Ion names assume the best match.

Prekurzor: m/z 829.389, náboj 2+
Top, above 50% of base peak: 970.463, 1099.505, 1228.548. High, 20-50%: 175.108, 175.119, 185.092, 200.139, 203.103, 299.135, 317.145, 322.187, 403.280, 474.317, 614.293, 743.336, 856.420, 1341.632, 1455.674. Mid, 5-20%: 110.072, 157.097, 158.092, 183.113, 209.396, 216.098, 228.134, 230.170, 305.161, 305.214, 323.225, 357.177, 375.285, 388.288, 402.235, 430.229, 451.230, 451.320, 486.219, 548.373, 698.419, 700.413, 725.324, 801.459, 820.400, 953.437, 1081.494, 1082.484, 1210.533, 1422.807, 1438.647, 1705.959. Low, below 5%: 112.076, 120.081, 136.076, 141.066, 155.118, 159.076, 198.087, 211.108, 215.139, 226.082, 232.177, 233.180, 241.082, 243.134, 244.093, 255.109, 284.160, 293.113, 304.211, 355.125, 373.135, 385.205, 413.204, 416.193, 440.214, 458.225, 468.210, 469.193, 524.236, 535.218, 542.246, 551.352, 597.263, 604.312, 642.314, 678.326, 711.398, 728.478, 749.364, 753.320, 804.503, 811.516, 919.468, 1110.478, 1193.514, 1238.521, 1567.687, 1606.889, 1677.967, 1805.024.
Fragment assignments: F immonium = 120.08; Y immonium = 136.08; y1-NH3 = 158.09; a2 = 175.11; y1 = 175.12; b2-H2O = 185.09; internal-TN-H2O = 198.09; internal-NL-CO = 200.14; b2 = 203.10; internal-LE-CO = 215.14; internal-TN = 216.10; internal-EN-H2O = 226.08; internal-NL = 228.13; internal-LE = 243.13; internal-EN = 244.09; internal-EY = 293.11; b3-H2O = 299.14; y2-NH3 = 305.16; b3 = 317.15; y2 = 322.19; internal-EEN-H2O = 355.13; internal-NLE = 357.18; internal-EEN = 373.14; a4 = 402.24; b4-NH3 = 413.20; b4 = 430.23; y3 = 451.23; internal-TNLE = 458.23; internal-NLEE = 486.22; b5-NH3 = 542.25; y4-NH3 = 597.26; y4 = 614.29; y5-H2O = 725.32; y5 = 743.34; y6 = 856.42; y7-NH3 = 953.44; y7 = 970.46; y8-H2O = 1081.49; y8-NH3 = 1082.48; y8 = 1099.51; y9-H2O = 1210.53; y9 = 1228.55; y10 = 1341.63; y11-NH3 = 1438.65; y11 = 1455.67
Top candidate: TTNLEENIEYEFR
P(correct): 0.99
Modified residues: none
Molecular formula: C72H108N18O27
Organism: Python bivittatus
Stretches of unproven order: none

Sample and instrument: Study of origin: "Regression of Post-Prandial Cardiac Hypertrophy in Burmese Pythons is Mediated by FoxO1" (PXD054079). In terms of species, the sample is from Python bivittatus. Sample details: material: heart ventricle tissue; mixed: pooled feeding timepoints (TMT multiplex). Protein cleavage by trypsin. The mass spectrometer used for acquisition was Q Exactive HF-X. Where isotope peaks gave a fragment's charge, it was converted to its singly charged m/z.